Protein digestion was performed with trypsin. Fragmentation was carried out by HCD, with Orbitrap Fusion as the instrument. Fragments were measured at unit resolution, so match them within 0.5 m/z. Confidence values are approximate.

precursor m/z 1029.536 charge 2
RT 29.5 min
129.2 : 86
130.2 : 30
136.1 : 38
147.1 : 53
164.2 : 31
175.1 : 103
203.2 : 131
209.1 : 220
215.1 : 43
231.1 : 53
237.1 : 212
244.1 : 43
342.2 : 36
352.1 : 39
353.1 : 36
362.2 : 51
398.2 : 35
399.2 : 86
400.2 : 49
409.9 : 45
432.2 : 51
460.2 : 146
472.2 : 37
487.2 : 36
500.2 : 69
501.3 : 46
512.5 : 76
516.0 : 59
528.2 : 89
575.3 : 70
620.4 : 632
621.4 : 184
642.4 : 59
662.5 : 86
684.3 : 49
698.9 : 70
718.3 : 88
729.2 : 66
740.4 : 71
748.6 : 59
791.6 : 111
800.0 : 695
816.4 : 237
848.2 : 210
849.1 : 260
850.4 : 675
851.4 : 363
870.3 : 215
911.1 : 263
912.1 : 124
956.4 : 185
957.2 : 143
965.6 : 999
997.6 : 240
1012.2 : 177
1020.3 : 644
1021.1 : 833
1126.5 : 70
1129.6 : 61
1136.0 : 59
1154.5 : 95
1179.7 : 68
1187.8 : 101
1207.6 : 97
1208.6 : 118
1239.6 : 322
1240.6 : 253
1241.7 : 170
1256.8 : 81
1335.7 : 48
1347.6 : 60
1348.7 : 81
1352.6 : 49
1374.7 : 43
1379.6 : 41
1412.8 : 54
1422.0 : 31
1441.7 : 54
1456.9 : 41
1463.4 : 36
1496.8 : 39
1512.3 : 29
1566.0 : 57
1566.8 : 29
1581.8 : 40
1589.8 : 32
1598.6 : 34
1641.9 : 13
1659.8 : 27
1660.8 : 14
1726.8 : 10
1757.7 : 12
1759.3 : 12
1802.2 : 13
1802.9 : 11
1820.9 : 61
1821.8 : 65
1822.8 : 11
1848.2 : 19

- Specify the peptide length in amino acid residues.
  17 residues.

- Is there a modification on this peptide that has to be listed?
  None.

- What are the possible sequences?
  RLEERGYEIHISDEALK (firm)

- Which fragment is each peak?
  147.1 y1; 460.2 y4; 575.3 y5; 662.5 y6; 1154.5 y10; 1374.7 y12; 1659.8 y14; 399.2 b3; 528.2 b4; 684.3 b5; 1598.6 b13; 800.0 b13^2; 956.4 b16^2; 1641.9 y14-H2O; 1129.6 b9-NH3; 1379.6 b11-NH3; 1581.8 b13-NH3; 500.2 a4; 129.2 a1 or y1-H2O; 1020.3 p-H2O^2; 136.1 Y immonium; 1660.8 y14 13C

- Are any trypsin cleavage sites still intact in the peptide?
  Yes: after R1 and R5 (2 in all).